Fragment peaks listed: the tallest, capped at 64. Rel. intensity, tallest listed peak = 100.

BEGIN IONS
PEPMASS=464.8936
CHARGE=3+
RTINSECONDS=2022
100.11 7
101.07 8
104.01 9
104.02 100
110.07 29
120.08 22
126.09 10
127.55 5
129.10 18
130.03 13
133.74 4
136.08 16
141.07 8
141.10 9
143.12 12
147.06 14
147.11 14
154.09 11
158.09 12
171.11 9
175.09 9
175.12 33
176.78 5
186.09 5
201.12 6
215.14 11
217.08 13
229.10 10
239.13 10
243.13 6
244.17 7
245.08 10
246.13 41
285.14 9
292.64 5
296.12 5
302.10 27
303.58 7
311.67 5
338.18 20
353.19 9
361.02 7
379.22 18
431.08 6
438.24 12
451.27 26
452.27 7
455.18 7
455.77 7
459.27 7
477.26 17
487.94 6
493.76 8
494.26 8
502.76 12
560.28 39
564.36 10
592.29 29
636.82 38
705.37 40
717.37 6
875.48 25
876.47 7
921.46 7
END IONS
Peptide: C[+71.0371]VDEGLLDC[+71.0371]KR [99%]
Modified residues: propionamide on C1 and propionamide on C9
Theoretical neutral mass: 1391.6537 Da
Precursor mass error: +3.8 ppm
Source protein: Guanidino acid hydrolase, mitochondrial (AGMAT, A0A3Q1N858)
Location: 217-227
Order not fixed by the main ion series: C1-V2, G5-L6, C9-K10
Interpreted peaks:
- 147.06: a1+
- 158.09: y1-NH3+
- 175.12: y1+
- 239.13: y3++
- 246.13: a2+
- 302.10: DEG internal
- 353.19: y5++
- 438.24: y7++
- 477.26: y3+
- 493.76: y8-H2O++
- 494.26: y8-H2O++ isotope
- 502.76: y8++
- 560.28: y9++
- 592.29: y4+
- 705.37: y5+
- 875.48: y7+

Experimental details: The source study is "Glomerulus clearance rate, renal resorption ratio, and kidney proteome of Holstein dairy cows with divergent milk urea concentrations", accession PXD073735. The specimen is from Bos taurus. The sample: strain: German Holstein; material: kidney cortex and medulla; medium: total mixed ration, 15% crude protein. Proteolysis: trypsin. MS used: Q Exactive HF.